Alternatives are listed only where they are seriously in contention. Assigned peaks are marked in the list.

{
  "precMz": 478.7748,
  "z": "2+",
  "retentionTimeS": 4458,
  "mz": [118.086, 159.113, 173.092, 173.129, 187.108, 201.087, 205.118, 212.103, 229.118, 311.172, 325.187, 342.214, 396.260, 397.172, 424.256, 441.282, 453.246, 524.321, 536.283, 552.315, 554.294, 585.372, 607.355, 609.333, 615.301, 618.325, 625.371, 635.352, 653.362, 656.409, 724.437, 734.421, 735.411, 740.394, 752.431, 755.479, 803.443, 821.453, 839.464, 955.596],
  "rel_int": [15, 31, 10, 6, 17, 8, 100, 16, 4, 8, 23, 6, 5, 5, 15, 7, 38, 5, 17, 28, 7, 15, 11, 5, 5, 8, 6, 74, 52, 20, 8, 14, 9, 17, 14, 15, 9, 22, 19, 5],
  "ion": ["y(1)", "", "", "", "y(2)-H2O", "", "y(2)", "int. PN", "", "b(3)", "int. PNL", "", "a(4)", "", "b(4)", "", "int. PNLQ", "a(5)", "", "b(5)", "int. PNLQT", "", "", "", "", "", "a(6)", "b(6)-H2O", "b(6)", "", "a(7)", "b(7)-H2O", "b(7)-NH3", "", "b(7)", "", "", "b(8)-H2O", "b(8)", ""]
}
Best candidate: VPNLQTVSV
ID confidence: 95%
Modifications: none | Mass error: +1.3 ppm | Matched intensity: 71% | Backbone bonds with an ion: 6 of 8 | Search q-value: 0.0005 | Protein: Transcription factor Sp4 (SP4, Q02446) | Protein positions: 530-538 | Protein's organism: Homo sapiens | Neutral mass: 955.535 Da

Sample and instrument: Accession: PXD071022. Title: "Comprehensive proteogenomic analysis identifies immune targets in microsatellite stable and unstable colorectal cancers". Organism(s): Homo sapiens. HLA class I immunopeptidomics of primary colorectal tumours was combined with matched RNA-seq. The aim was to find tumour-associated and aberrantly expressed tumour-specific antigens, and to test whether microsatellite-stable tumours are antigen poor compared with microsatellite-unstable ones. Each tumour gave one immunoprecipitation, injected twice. Sample conditions: material: primary tumor tissue (large intestine); clinical group: mucinous adenocarcinoma; extract: HLA class I peptides (W6/32 immunoprecipitation). Measurement was carried out with no protease digestion. Instrument of acquisition: Orbitrap Ascend.